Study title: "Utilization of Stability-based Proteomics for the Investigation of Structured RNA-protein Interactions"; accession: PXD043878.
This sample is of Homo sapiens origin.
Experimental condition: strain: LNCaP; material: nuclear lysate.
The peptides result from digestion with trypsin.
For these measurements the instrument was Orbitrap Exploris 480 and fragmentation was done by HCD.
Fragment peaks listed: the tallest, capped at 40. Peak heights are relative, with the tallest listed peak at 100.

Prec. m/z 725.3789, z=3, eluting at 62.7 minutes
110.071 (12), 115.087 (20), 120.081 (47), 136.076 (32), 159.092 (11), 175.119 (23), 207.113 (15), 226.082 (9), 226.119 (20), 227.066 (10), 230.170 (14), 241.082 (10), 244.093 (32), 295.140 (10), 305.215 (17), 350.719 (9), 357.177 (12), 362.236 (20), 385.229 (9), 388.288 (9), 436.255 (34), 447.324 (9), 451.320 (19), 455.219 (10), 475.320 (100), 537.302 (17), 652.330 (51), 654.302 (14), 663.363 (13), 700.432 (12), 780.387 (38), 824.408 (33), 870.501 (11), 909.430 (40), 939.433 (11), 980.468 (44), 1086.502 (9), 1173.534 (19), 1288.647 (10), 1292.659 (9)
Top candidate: (tmtpro)-GLPQSTISFDGIYANMR 0.99
PTMs: a TMTpro tag on the N-terminus | Chemical formula: C90[13C]7H153N23[15N]2O29S | Monoisotopic mass: 2173.1162 Da | Precursor mass error: -0.6 ppm | Bond coverage: 9 of 16 | Organism: Homo sapiens | Order not shown by the fragments: P3-Q4, S5-I7, G11-I12, Y13-M16
Interpreted peaks: imm F 120.081; imm Y 136.076; y1 175.119; PQ internal 226.119; intact tag 305.215; b1 362.236; a2 447.324; b2 475.320; y5 654.302; b4 700.432; y7 824.408; b6-H2O 870.501; y8 939.433; y9 1086.502; y10 1173.534